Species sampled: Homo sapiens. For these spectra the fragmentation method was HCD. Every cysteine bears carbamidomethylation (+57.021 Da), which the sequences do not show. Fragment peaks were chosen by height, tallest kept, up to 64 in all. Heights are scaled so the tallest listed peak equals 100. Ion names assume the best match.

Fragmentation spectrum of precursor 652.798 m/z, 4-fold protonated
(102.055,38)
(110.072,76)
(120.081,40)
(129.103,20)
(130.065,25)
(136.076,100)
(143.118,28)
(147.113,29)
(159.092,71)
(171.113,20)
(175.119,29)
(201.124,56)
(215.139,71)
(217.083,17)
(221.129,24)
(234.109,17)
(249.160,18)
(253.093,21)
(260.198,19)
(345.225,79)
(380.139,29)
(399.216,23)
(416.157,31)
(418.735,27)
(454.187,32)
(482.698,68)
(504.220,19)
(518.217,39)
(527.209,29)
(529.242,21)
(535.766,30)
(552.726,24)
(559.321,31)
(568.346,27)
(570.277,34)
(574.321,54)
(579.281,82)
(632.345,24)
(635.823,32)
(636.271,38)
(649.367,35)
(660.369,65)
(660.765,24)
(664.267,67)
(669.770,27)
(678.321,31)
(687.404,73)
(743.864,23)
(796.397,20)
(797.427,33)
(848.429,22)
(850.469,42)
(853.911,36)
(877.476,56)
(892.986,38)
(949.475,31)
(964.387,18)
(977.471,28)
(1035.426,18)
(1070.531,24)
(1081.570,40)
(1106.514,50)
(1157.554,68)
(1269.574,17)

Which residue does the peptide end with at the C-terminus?
Arginine (R)

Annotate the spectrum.
175.119 y1 +R; 345.225 y3 +GI; 559.321 y5 +VD; 660.369 y6 +T; 797.427 y7 +H; 399.216 y7++; 1070.531 y10 +GSE; 535.766 y10++; 1157.554 y11 +S; 579.281 y11++; 635.823 y12++ +I; 743.864 y14++ +SE; 380.139 b3 +(-17.03)-QMH; 527.209 b4 +F; 664.267 b5 +H; 454.187 b7++ +WG; 964.387 b8 +G; 482.698 b8++; 1035.426 b9 +A; 518.217 b9++; 669.770 b12++ +SSE; 570.277 y11-H2O++; 1106.514 y21-NH3++; 552.726 b10-H2O++; 660.765 b12-H2O++; 636.271 a5; 143.118 int(GI-CO); 171.113 int(GI); 201.124 int(IS); 217.083 int(SE); 102.055 imm. E; 110.072 imm. H; 120.081 imm. F; 159.092 imm. W

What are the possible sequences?
(-17.03)-QMHFHWGGASSEISGSEHTVDGIR
Certainty: almost certain

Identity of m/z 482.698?
The peak at m/z 482.698 is assigned to b8++, which represents the first 8 residues (QMHFHWGG), charge 2+.

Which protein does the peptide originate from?
Carbonic anhydrase 6 (CA6, P23280), residues 109 to 132.

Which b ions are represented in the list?
b3, b4, b5, b7, b8, b9 and b12.

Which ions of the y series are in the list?
y1, y3, y5, y6, y7, y10, y11, y12 and y14.